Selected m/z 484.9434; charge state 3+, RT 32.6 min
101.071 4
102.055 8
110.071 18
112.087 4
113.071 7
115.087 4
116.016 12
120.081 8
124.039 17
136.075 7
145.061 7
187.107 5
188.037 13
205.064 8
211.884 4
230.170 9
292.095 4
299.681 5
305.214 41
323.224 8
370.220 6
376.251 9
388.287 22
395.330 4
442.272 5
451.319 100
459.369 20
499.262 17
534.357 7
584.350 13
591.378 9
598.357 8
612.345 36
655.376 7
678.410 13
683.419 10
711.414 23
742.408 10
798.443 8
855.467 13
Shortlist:
- VNREIVSGM[+15.9949]K[+304.2071] (confidence 99%)
Monoisotopic mass: 1451.8091 Da
Bonds covered: 7 of 9
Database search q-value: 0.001
From protein: Rho GDP-dissociation inhibitor 1 (ARHGDIA, P52565)
Protein positions: 118-127
Protein's organism: Homo sapiens
Precursor neutral mass: 1451.808 Da
Order taken from the database: V1-R3
Ion assignments:
- y1, 451.319
- y2, 598.357
- y2²⁺, 299.681
- y3, 655.376
- y4, 742.408
- b3, 370.220
- b4, 499.262
- b5, 612.345
- b6, 711.414
- b7, 798.443
- b8, 855.467
- y2-CH4SO, 534.357
- y3-CH4SO, 591.378
- y4-CH4SO, 678.410
- a5, 584.350
- a6, 683.419
- int. SG, 145.061
- int. VS, 187.107
- int. GM[+15.9949], 205.064
- int. SGM[+15.9949], 292.095
- immonium E, 102.055
- immonium R-NH3, 112.087
- whole tag, 305.214

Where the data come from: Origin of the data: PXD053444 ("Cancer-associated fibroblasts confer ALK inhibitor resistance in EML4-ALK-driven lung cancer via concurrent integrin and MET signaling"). The sample was prepared from Homo sapiens. Experimental condition: run type: fraction series; extract: whole proteome (no phospho-enrichment); tmt channels: vehicle (DMSO) or ALK inhibitor (AL1), monoculture or coculture with fibroblasts, 4 replicates each; fraction: 11. Protein digestion was performed with trypsin. Recorded with HCD fragmentation (instrument: Q Exactive).